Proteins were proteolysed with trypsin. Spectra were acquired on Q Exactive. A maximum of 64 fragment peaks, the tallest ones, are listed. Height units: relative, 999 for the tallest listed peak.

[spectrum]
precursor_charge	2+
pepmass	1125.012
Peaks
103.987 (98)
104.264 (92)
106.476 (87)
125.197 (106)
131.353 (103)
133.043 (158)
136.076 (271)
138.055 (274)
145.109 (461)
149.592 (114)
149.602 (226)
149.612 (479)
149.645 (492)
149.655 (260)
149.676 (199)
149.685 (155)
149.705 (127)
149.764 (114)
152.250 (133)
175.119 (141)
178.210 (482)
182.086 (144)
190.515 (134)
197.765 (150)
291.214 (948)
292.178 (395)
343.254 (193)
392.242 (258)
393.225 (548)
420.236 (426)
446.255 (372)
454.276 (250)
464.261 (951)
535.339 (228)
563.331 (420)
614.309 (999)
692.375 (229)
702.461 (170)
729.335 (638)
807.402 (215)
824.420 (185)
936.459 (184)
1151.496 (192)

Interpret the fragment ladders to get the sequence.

The uncharged mass of the precursor at m/z 1125.012 (2+) is 2248.009 Da.

From the C-terminus, the y series, with water plus one proton (19.018) as its origin:
y1 291.214: +272.196 = K(+144.10)
y2 454.276: +163.062 = Y
y3 614.309: +160.033 = C(+57.02)
y4 729.335: +115.026 = D
y 1151.496: +422.161 = a gap, not read here
Step from the last y ion to MH+: 1097.52 = a gap, not read here

b series, N-terminal end first, starting from the mass of a proton (1.007):
b1 292.178: +291.171 = F with the terminal +144.10
b2 393.225: +101.047 = T
b3 464.261: +71.036 = A
b4 563.331: +99.070 = V
b5 692.375: +129.044 = E
b6 807.402: +115.027 = D

Between the cleavages of b 807.402 and y 1151.496, by the precursor mass: 291.13 = possibly Q + Y

Result: [+144.1021]-FTAVED[291.13 Da][422.161 Da]DC[+57.0215]YK[+144.1021], incomplete where a mass is shown.

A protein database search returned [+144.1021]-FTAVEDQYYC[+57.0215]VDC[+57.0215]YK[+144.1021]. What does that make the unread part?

- QY: calculated 291.122, observed 291.13
- YC[+57.0215]V: calculated 422.162, observed 422.161
Total: 2248.006 Da calculated, 2248.009 Da from the precursor.

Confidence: 0.99
Peak assignments: 291.21 (y1); 454.28 (y2); 614.31 (y3); 729.34 (y4); 1151.50 (y7); 292.18 (b1); 393.23 (b2); 464.26 (b3); 563.33 (b4); 692.38 (b5); 807.40 (b6); 446.26 (b3-H2O); 535.34 (a4); 133.04 (imm(C(cam))); 136.08 (imm(Y)); 145.11 (whole tag)